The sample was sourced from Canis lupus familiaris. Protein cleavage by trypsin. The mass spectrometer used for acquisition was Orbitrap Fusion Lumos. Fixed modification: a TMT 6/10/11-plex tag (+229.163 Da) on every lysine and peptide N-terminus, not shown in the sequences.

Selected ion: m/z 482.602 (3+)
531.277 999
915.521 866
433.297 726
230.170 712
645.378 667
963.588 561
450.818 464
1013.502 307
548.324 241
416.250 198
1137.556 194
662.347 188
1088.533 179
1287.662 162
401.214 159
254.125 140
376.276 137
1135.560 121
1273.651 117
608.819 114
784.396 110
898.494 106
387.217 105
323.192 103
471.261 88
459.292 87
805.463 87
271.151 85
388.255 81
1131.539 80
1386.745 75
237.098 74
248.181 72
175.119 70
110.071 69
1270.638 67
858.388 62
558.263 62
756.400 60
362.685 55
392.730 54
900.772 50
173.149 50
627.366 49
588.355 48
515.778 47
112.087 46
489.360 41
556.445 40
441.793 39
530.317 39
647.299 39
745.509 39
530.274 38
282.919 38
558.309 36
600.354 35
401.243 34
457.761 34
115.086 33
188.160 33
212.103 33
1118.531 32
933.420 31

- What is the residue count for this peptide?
  The peptide is 8 residues long.

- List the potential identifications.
  WDNRPDGK (prob. 99%)

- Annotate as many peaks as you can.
  112.087: immonium R-NH3; 230.170: intact tag; 271.151: int(NR); 323.192: y4++; 376.276: y1; 388.255: a1; 392.730: y5-NH3++; 401.214: b4++; 401.243: y5++; 416.250: b1; 433.297: y2; 515.778: y7++; 530.317: y3-H2O; 531.277: b2; 548.324: y3; 627.366: y4-H2O; 645.378: y4; 784.396: b4-NH3; 898.494: y6-NH3; 915.521: y6; 1013.502: b6

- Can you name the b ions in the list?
  b1, b2, b4 and b6.